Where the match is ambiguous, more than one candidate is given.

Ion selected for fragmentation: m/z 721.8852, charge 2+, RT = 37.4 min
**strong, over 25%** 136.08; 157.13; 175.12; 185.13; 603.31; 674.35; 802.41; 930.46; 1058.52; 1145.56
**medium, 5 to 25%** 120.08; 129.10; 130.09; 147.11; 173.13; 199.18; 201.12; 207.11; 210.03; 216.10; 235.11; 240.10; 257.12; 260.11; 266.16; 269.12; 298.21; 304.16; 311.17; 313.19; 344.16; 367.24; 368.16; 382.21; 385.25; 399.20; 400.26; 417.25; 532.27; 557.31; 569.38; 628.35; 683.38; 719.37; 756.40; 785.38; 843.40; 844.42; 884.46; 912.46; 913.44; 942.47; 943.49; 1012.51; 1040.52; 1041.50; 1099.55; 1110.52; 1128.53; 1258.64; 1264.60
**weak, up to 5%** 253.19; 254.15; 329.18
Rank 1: ALLSQQQAAS(fo)LER - fairly confident, 90%
Mods: formylation on S10
Chemical formula: C60H103N19O22
Calculated monoisotopic mass: 1441.7525 Da
Explained intensity: 70%
Bonds covered: 11 of 12
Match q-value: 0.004
Protein's organism: Candidatus Methylomirabilis
Order taken from the database: A1-L2
Interpreted peaks: [(1145.56, "y10"), (930.46, "y8"), (185.13, "b2"), (802.41, "y7"), (157.13, "a2"), (674.35, "y6"), (1058.52, "y9"), (175.12, "y1"), (603.31, "y5"), (1258.64, "y11"), (532.27, "y4"), (913.44, "y8-NH3"), (298.21, "b3"), (1041.50, "y9-NH3"), (1128.53, "y10-NH3"), (216.10, "int SQ"), (201.12, "int LS"), (257.12, "int QQ"), (785.38, "y7-NH3"), (399.20, "int QQAA"), (912.46, "y8-H2O"), (385.25, "b4"), (417.25, "y3"), (304.16, "y2"), (173.13, "int LS-CO"), (344.16, "int SQQ"), (311.17, "int LSQ-H2O"), (367.24, "b4-H2O"), (329.18, "int LSQ")]

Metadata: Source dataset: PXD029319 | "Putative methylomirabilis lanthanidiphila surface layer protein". The analysed material came from Candidatus Methylomirabilis lanthanidiphila. Sample details: material: enriched S-layer patches from bioreactor enrichment culture; medium: nitrite mineral medium with methane; extract: S-layer enrichment (SDS boiling, ultracentrifugation). Enzyme: trypsin. Instrument | Q Exactive.